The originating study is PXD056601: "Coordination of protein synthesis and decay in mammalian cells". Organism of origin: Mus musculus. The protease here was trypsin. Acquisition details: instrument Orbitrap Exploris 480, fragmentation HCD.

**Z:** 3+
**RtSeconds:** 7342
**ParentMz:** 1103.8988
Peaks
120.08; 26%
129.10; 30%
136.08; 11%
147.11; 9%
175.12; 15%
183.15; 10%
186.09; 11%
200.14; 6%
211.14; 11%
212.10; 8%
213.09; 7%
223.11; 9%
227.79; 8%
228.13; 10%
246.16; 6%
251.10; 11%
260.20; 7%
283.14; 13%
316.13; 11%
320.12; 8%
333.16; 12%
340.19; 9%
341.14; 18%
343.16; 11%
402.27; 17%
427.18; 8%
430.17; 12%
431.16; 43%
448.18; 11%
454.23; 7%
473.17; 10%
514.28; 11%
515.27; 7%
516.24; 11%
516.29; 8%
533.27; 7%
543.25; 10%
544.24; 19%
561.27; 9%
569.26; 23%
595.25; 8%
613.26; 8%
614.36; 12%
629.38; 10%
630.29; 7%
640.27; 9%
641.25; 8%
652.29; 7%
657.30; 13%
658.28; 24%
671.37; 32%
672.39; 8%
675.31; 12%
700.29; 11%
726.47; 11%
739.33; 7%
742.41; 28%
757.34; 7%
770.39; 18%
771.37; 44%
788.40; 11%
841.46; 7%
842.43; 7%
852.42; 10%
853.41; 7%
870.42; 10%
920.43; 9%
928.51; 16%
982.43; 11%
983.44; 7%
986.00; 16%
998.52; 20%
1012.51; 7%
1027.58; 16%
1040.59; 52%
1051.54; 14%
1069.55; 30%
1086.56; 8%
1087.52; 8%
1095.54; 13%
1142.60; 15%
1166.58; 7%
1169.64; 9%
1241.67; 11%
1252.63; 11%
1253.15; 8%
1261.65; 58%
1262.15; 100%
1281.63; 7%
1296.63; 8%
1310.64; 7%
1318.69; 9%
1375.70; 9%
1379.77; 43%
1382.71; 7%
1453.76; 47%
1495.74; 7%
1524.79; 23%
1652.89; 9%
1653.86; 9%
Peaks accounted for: 147.11 (y1); 260.20 (y2); 402.27 (y4); 671.37 (y7); 742.41 (y8); 928.51 (y10); 1027.58 (y11); 1142.60 (y12); 1241.67 (y13); 1453.76 (y15); 1524.79 (y16); 1652.89 (y17); 1261.65 (y26^2+); 186.09 (b2); 333.16 (b3); 448.18 (b4); 561.27 (b5); 675.31 (b6); 788.40 (b7); 129.10 (y1-18); 1253.15 (y26-17^2+); 316.13 (b3-17); 430.17 (b4-18); 431.16 (b4-17); 543.25 (b5-18); 544.24 (b5-17); 657.30 (b6-18); 658.28 (b6-17); 770.39 (b7-18); 771.37 (b7-17); 533.27 (a5); 183.15 (int IP-28); 200.14 (int KA); 211.14 (int IP); 212.10 (int PGG); 213.09 (int PD); 228.13 (int LN); 320.12 (int GFD); 341.14 (int PGGE); 343.16 (int DLN); 427.18 (int PDVD); 454.23 (int PGGEI); 569.26 (int PGGEID); 120.08 (imm F); 1262.15 (y26^2+ 13C)
Proposed sequence: QGFDLNIPGGEIDTSLKAPDVDVSVAGPDAALK
Match confidence: high
Chemical formula: C145H233N37O51 | Theoretical neutral mass: 3308.6776 Da | Error: -0.9 ppm | Intensity explained: 58% | Bond coverage: 18 of 32 | Protein match: AHNAK nucleoprotein (Ahnak, E9Q616) | Neutral mass: 3308.675 Da | Order not fixed by the main ion series: Q1-G2, P8-L16, P19-D20, S24-V25, G27-D29